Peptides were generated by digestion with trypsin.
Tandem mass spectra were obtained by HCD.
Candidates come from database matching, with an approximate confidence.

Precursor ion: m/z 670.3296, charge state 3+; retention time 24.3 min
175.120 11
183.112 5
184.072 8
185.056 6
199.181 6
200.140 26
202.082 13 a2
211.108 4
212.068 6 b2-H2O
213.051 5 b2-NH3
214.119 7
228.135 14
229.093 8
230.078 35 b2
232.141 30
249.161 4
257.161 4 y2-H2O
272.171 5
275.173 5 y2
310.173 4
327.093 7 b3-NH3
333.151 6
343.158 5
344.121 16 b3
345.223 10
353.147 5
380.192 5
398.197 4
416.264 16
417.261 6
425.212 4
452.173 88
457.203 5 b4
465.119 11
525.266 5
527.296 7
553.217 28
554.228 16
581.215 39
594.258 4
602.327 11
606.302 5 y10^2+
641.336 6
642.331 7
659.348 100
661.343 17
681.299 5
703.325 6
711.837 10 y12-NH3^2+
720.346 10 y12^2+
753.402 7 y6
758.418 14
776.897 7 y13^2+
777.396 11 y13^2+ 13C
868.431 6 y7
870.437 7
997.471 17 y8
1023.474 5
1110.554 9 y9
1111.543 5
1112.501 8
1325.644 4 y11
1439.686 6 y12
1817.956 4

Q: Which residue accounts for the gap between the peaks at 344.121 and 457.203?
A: Between the peaks lies a gap of 113.082, matching leucine or isoleucine (L/I), for which the residue mass is 113.084.

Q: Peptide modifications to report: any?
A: No modifications to list.

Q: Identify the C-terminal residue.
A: The residue is lysine (K).

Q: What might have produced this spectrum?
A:
* NDNIINNTIEDHNNLQK (almost certain)

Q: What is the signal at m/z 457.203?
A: The ion observed at m/z 457.203 is b4. It represents the first 4 residues (NDNI), charge 1+.